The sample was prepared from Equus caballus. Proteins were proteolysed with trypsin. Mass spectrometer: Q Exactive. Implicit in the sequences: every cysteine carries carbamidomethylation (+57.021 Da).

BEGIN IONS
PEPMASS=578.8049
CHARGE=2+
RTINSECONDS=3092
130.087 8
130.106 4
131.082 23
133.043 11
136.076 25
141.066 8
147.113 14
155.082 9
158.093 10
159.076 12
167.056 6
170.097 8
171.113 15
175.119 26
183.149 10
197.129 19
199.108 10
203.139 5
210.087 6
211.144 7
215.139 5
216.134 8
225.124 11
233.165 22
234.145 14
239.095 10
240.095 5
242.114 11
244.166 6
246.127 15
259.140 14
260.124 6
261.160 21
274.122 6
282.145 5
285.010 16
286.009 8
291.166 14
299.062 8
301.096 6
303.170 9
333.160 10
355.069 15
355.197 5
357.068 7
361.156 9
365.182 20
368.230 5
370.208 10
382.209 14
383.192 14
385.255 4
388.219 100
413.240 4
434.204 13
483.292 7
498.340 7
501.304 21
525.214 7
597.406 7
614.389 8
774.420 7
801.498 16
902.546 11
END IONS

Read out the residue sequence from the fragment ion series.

With m/z 578.8049 and charge 2+, the precursor has a neutral mass of 1155.595 Da.

y ladder, starting at 19.018 for water plus a proton, read from the C-terminus:
y1 147.113: +128.095 = K
y2 234.145: +87.032 = S
y3 291.166: +57.021 = G
y4 388.219: +97.053 = P
y5 501.304: +113.085 = L/I
y6 614.389: +113.085 = L/I
y7 774.420: +160.031 = C(+57.02)
MH+ minus the last y ion: 382.18 = residues not identified by this step

b-ion ladder, read starting at the N-terminus, from a single proton (1.007):
b 225.124: +224.117 = residues not identified by this step
b 282.145: +57.021 = G
b 383.192: +101.047 = T

These steps get as far as [224.117 Da]GTCLLPGSK, leaving the gaps open. Mass does not tell L from I, so L stands for either.

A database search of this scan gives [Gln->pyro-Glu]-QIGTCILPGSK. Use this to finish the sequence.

Gap 224.117 -> [Gln->pyro-Glu]-QI (224.116)
Calculated mass 1155.596 Da; observed 1155.595 Da.

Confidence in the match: confident
Annotation:
147.113 y1
234.145 y2
291.166 y3
388.219 y4
501.304 y5
614.389 y6
774.420 y7
225.124 b2
282.145 b3
383.192 b4
130.087 y1-NH3
216.134 y2-H2O
370.208 y4-H2O
483.292 y5-H2O
365.182 b4-H2O
525.214 b5-H2O
197.129 a2
355.197 a4
242.114 int(PGS)
133.043 imm(C(cam))